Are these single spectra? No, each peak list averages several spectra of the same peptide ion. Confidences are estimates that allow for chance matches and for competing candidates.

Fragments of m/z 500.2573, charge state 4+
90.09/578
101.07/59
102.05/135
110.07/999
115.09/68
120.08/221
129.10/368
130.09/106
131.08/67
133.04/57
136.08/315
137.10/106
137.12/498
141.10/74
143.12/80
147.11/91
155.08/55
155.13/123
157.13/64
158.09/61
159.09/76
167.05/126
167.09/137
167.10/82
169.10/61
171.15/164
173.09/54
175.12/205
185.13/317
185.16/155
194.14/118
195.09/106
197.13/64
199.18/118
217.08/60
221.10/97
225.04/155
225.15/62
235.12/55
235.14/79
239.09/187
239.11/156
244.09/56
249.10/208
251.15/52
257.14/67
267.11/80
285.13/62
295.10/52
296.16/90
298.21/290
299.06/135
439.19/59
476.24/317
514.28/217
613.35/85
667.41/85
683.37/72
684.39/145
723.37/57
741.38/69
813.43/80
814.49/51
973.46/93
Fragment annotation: {"173.09": "y2 2+ +IR(+57.02)", "157.13": "b1 +(+57.02)-V", "476.24": "b4-H2O", "129.10": "a1", "110.07": "imm. H"}
Peptide candidates:
1. (+57.02)-VVTHEAVGKC(+57.02)EAVSEIR(+57.02) - very weak, 15%
2. VVTH(+57.02)EAVGKC(+57.02)EAVSEIR(+57.02) - very weak, 10%
3. VVTHEAVGK(+57.02)C(+57.02)EAVSEIR(+57.02) - very weak, 5%

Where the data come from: Origin (species): Escherichia coli. The peptide ions were fragmented by HCD. Fragment masses are of low resolution, good to about 0.5 m/z.